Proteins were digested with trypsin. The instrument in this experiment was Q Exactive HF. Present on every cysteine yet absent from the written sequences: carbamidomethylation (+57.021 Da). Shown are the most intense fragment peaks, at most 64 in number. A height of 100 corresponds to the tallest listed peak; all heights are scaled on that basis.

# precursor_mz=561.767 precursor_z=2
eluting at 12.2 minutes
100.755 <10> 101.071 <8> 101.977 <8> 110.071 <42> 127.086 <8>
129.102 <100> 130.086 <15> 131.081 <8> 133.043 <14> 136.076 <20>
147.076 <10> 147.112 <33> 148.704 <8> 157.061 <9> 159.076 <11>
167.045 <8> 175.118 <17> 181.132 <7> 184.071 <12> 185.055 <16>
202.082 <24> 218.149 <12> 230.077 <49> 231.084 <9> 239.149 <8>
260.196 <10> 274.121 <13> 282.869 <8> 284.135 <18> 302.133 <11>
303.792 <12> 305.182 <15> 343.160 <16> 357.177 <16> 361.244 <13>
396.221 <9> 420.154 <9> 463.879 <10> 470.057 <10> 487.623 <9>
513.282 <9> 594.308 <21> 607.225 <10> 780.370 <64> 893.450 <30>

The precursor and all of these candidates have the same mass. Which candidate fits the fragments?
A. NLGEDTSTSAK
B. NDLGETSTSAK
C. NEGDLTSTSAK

Choice B, NDLGETSTSAK.

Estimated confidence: very high
Peaks accounted for: 129.102 = y1-H2O, 780.370 = y8, 230.077 = b2, 147.112 = y1, 893.450 = y9, 202.082 = a2, 594.308 = y6, 343.160 = b3, 130.086 = y1-NH3, 305.182 = y3, 218.149 = y2